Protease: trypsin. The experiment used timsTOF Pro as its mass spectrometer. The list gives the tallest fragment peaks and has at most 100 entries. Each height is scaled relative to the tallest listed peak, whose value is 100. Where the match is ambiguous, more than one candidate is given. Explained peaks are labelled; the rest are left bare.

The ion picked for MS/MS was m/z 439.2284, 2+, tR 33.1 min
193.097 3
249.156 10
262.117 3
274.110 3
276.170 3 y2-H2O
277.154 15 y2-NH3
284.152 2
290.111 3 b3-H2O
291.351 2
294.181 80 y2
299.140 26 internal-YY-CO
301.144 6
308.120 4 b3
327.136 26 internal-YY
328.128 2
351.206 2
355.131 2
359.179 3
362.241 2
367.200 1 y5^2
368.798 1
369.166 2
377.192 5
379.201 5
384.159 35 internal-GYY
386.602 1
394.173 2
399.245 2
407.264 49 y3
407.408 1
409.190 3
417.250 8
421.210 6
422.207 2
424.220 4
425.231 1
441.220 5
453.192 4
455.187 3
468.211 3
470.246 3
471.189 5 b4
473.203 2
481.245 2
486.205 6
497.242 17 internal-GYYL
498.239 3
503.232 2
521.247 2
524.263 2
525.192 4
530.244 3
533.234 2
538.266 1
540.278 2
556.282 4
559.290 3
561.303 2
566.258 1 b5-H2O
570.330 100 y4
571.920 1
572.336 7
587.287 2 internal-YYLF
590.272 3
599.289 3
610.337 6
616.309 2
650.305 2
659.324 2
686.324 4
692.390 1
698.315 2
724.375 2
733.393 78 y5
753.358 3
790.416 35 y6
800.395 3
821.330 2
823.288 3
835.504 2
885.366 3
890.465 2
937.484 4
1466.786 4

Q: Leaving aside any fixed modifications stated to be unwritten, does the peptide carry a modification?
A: No modifications to list.

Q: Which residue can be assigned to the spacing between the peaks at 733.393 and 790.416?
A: gap=57.023; residue=glycine (G); residue mass=57.021

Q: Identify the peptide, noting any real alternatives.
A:
1. SGYYLFK	99%